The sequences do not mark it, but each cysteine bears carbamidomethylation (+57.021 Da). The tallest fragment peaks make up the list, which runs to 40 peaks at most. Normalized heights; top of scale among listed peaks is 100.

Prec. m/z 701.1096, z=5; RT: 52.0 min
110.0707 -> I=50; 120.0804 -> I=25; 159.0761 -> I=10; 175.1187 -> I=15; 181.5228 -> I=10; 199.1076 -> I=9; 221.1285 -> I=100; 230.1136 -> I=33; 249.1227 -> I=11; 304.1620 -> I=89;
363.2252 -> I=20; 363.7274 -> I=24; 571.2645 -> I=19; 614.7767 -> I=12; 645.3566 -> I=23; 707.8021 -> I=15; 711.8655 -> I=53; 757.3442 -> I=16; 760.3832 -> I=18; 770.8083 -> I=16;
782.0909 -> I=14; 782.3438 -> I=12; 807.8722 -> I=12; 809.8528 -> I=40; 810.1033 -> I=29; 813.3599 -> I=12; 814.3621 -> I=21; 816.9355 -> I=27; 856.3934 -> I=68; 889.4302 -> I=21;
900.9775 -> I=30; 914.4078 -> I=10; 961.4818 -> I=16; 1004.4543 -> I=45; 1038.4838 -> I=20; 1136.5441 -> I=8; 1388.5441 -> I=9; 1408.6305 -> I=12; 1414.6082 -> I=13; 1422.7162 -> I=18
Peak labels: 110.0707 = imm(H), 120.0804 = imm(F), 175.1187 = y1, 199.1076 = internal-PT, 221.1285 = a2, 249.1227 = b2, 304.1620 = y2, 571.2645 = y9++, 614.7767 = y10++, 645.3566 = y5, 707.8021 = y12++, 757.3442 = y13++, 760.3832 = y6, 770.8083 = b14++, 807.8722 = y14++, 856.3934 = y15++, 889.4302 = y7, 914.4078 = y25+++, 1004.4543 = y8, 1038.4838 = y19++, 1136.5441 = y21++, 1414.6082 = y12
Ranking:
1) TFQCSHHGDCPVGGLHPTVGESHDEDLLDER (confidence 99%)
Modifications: only the fixed ones
Theoretical neutral mass: 3500.5110 Da
Mass error: +0.2 ppm
Share of listed intensity explained: 61%
Backbone bonds with an ion: 17 of 30
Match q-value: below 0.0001
Protein match: Alveolin domain containing intermediate filament IMC14 (ALV9, A0A125YGR4)
Residues: 666-696
Protein's organism: Toxoplasma gondii
Precursor neutral mass: 3500.512 Da
Residues the ladder does not order: T1-F2, Q3-H6, H7-C10, P11-V12, L15-H16, G20-E21, L27-D29

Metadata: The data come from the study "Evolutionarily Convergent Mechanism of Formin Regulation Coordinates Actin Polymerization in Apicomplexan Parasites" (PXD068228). Taxonomy: Toxoplasma gondii ME49. The protease here was trypsin. Spectra from Orbitrap Eclipse.